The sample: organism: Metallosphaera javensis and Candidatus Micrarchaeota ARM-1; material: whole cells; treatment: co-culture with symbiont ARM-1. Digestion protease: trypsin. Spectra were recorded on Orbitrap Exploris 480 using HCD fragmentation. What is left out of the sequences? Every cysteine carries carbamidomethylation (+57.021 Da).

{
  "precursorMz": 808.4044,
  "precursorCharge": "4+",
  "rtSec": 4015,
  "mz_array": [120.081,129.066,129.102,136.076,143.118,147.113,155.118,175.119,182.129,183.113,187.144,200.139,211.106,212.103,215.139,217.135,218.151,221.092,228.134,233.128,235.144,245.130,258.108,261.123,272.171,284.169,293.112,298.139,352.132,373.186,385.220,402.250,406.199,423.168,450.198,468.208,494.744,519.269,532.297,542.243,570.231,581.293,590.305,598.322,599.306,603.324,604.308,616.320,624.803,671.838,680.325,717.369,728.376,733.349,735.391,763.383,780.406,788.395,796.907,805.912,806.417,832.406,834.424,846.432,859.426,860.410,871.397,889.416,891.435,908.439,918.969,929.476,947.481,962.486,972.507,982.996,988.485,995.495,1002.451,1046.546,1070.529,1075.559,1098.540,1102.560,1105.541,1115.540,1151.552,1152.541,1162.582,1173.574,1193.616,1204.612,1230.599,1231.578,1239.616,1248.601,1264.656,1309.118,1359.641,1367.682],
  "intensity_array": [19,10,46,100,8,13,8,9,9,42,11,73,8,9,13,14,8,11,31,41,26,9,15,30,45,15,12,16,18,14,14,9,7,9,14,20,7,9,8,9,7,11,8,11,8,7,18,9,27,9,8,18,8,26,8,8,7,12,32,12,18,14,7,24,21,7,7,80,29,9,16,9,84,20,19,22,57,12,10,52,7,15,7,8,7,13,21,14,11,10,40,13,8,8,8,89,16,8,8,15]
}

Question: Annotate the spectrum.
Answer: 147.113 y1 | 284.169 y2 | 385.220 y3 | 603.324 y5 | 717.369 y6 | 889.416 y8 | 988.485 y9 | 494.744 y9++ | 1151.552 y10 | 1248.601 y11 | 624.803 y11++ | 1105.541 y20++ | 228.134 b2 | 908.439 b8 | 805.912 b15++ | 129.102 y1-H2O | 871.397 y8-H2O | 1230.599 y11-H2O | 1231.578 y11-NH3 | 1359.641 y12-NH3 | 680.325 y12-NH3++ | 211.106 b2-NH3 | 298.139 b3-NH3 | 598.322 b6-H2O | 599.306 b6-NH3 | 796.907 b15-H2O++ | 918.969 b17-H2O++ | 982.996 b18-H2O++ | 1162.582 b21-H2O++ | 200.139 a2 | 129.066 internal AG | 187.144 internal TL-CO | 212.103 internal PN | 215.139 internal TL | 217.135 internal PF-CO | 233.128 internal PY-CO | 245.130 internal PF | 261.123 internal PY | 293.112 internal YE | 373.186 internal PFQ | 406.199 internal LYE | 120.081 immonium F | 136.076 immonium Y | 806.417 b15++ isotope

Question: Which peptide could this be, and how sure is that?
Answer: QVSSTLYELAGLHPNPFQPYVGDNAFTHK
How sure: 99%